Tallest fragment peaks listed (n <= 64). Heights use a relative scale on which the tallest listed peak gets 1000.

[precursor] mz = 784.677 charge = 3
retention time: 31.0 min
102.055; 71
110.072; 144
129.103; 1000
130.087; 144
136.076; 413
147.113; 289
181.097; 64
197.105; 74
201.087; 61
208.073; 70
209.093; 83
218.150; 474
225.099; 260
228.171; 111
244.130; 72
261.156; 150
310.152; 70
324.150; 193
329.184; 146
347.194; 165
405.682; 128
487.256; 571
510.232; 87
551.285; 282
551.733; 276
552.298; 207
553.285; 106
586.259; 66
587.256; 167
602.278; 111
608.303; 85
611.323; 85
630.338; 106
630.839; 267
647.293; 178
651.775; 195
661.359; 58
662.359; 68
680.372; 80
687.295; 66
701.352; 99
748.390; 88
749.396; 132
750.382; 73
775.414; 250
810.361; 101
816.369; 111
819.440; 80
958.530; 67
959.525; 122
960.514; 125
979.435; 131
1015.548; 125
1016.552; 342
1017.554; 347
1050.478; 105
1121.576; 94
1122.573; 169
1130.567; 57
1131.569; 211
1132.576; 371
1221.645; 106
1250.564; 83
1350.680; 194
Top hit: SHGEVHYYEAEAYDVDPENK (confidence 99%)
Elemental formula: C103H142N26O38; Calculated mass: 2350.9978 Da; Share of listed intensity explained: 48%; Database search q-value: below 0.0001; From protein: External NADH-ubiquinone oxidoreductase 1, mitochondrial (NDE1, P40215); Protein positions: 177-196; Organism: Saccharomyces cerevisiae
Identified fragments:
147.113: y1+ +K
261.156: y2+ +N
487.256: y4+ +PE
244.130: y4++
602.278: y5+ +D
701.352: y6+ +V
816.369: y7+ +D
979.435: y8+ +Y
1050.478: y9+ +A
1250.564: y11+ +AE
225.099: b2+ +SH
510.232: b5+ +GEV
647.293: b6+ +H
324.150: b6++
810.361: b7+ +Y
405.682: b7++
551.733: b9++ +YE
587.256: b10++ +A
651.775: b11++ +E
687.295: b12++ +A
129.103: y1-H2O+
130.087: y1-NH3+
197.105: a2+
102.055: E immonium
110.072: H immonium
136.076: Y immonium

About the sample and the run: The sample analysed here came from Saccharomyces cerevisiae. Sample details: material: mitochondria; genotype: wild type; method: Orbitrap Exploris 480, DDA positive mode. Cleavage enzyme: trypsin. Fragmentation was carried out by HCD.